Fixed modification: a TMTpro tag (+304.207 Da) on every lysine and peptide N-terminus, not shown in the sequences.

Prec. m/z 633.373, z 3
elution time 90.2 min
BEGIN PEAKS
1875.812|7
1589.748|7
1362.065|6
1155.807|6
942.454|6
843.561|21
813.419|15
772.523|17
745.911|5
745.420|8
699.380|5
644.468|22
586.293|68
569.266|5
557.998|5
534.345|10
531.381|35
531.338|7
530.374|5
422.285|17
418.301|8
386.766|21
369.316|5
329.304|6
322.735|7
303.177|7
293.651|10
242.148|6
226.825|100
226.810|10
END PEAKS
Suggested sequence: LLLQALENIPGEQR [99%]
Formula: C78[13C]7H145N21[15N]2O25
Theoretical neutral mass: 1897.0958 Da
Backbone bonds with an ion: 10 of 13
Explained peaks: 242.148 -> int(LQ) | 293.651 -> y5++ | 303.177 -> y2+ | 418.301 -> b1+ | 531.381 -> b2+ | 569.266 -> y5-NH3+ | 586.293 -> y5+ | 644.468 -> b3+ | 699.380 -> y6+ | 772.523 -> b4+ | 813.419 -> y7+ | 843.561 -> b5+ | 942.454 -> y8+

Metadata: Digested with trypsin. Spectra from Orbitrap Fusion Lumos.